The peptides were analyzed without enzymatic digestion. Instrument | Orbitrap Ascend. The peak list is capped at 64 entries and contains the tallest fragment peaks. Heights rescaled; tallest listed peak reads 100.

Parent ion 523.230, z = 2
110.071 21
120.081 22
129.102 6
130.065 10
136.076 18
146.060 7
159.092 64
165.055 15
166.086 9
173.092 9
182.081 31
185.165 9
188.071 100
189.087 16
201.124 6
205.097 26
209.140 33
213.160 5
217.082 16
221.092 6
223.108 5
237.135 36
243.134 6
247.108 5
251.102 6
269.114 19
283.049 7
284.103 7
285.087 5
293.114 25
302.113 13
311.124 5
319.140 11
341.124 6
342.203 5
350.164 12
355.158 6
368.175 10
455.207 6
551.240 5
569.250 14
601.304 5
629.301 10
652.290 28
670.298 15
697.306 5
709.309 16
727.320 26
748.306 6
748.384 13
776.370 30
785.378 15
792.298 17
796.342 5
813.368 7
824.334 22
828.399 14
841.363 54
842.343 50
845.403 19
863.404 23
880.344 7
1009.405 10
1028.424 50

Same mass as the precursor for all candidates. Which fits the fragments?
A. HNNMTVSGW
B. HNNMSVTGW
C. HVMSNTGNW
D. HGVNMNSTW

HVMSNTGNW, candidate C.

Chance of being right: 99%
Labelled peaks:
H immonium 110.07
W immonium 159.09
y_1 205.10
a_2 209.14
b_2 237.14
y_2-NH3 302.11
y_2 319.14
b_3-H2O 350.16
b_7-H2O^2+ 355.16
b_3 368.18
b_4 455.21
b_5-H2O 551.24
b_5 569.25
b_6-H2O 652.29
b_6 670.30
b_7-H2O 709.31
b_7 727.32
y_7-NH3 792.30
a_8 813.37
b_8-NH3 824.33
b_8 841.36